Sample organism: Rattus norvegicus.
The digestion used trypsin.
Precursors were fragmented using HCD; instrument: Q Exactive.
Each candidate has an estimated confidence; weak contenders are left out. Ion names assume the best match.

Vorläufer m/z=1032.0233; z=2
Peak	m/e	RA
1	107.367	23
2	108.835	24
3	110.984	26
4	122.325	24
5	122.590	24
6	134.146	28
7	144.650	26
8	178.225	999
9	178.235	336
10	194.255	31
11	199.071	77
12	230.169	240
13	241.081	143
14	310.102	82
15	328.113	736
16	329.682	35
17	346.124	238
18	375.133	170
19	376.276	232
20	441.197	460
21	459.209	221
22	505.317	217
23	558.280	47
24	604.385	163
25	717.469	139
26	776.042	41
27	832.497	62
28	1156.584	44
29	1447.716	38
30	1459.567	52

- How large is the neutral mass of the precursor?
  2062.032 Da, calculated as (m/z − 1.00728) × 2.

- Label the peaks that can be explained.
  [(328.11, "b3-H2O"), (441.20, "b4-H2O"), (230.17, "cleaved tag"), (346.12, "b3"), (376.28, "y1"), (459.21, "b4"), (505.32, "y2"), (375.13, "internal VC(+57.02)D"), (604.39, "y3"), (241.08, "b2-H2O"), (717.47, "y4"), (832.50, "y5"), (558.28, "b5")]

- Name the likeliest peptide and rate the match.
  (+42.01)-SESLVVC(+57.02)DVAEDLVEK(+229.16)
Posterior probability: 99%
Also possible: none